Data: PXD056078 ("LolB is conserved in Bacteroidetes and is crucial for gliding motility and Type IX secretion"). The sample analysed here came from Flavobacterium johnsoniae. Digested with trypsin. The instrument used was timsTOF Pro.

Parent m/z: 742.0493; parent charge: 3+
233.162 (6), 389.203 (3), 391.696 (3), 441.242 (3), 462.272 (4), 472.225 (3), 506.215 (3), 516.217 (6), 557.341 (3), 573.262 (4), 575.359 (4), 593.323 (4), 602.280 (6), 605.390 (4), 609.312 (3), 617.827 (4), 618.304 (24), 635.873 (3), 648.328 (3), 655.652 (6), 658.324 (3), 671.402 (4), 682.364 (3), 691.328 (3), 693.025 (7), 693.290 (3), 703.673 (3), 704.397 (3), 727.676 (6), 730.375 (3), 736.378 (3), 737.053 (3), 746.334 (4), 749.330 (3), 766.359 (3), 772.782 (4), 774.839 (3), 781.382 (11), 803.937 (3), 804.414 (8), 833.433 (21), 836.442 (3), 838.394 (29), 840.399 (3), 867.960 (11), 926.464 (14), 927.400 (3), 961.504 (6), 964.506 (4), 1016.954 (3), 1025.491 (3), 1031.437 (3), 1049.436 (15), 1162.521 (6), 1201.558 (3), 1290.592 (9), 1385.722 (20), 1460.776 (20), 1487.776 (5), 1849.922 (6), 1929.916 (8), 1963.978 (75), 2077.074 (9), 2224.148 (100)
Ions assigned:
| m/z | ion |
|---|---|
| 233.162 | a2 |
| 472.225 | b4-H2O |
| 609.312 | y12-NH3^2+ |
| 617.827 | y12^2+ |
| 618.304 | b5 |
| 693.025 | y19^3+ |
| 736.378 | precursor-NH3^3+ |
| 781.382 | y7 |
| 803.937 | y15^2+ |
| 836.442 | b15^2+ |
| 838.394 | y8 |
| 867.960 | y16^2+ |
| 1849.922 | y17 |
| 1963.978 | y18 |
| 2077.074 | y19 |
| 2224.148 | precursor |
Proposed sequence: FLNDQFPKPLSVGPMAGFMK
ID confidence: 90%
Mods: none | Calculated monoisotopic mass: 2223.1221 Da | Matched intensity: 53% | Backbone bonds with an ion: 9 of 19 | Observed mass: 2223.126 Da | Order not fixed by the main ion series: F6-K8, P9-V12, P14-M15, A16-K20